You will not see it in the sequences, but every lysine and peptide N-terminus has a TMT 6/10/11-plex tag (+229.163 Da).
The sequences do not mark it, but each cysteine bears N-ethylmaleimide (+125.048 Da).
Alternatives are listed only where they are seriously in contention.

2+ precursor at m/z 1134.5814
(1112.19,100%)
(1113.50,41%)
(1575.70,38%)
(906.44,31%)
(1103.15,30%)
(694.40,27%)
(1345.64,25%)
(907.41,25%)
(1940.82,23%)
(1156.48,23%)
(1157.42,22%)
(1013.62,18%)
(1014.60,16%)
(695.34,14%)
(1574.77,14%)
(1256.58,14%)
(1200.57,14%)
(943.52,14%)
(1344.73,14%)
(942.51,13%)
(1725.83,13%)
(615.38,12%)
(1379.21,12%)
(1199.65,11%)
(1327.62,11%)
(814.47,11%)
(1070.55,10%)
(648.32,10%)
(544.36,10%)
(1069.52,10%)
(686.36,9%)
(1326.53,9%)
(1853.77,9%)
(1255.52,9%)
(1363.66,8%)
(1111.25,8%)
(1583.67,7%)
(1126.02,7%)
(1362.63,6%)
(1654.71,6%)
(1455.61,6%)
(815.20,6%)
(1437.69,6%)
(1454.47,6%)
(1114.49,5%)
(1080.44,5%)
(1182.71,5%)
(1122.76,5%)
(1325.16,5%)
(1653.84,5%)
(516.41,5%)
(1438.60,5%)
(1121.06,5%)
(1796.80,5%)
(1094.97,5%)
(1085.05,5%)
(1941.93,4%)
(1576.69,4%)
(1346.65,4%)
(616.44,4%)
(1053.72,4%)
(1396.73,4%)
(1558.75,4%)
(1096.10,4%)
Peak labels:
694.40 y(5)
906.44 y(7)
1069.52 y(8)
1156.48 y(9)
1255.52 y(10)
1326.53 y(11)
1653.84 y(14)
544.36 b(4)
615.38 b(5)
686.36 b(6)
814.47 b(7)
942.51 b(8)
1013.62 b(9)
1199.65 b(11)
1362.63 b(12)
1574.77 b(14)
1437.69 y(12)-NH3
1182.71 b(11)-NH3
1344.73 b(12)-H2O
1345.64 b(12)-NH3
516.41 a(4)
616.44 b(5) M+1
695.34 y(5) M+1
1346.65 b(12)-NH3 M+1
1438.60 y(12)-NH3 M+1
Rank 1: VSGAAAQQAVSYPDNLT[Formyl]YR - 0.85
Mods: formylation on T17 | Bond coverage: 10 of 18 | Precursor neutral mass: 2267.148 Da | Order not shown by the fragments: V1-A4, P13-D14, N15-R19

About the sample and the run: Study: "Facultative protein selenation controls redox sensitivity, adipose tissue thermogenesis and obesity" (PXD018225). Source organism: Mus musculus. The proteins were cleaved with trypsin. Note that the data were acquired on LTQ Orbitrap Velos with CID fragmentation. Fragment m/z values are accurate only to about 0.5.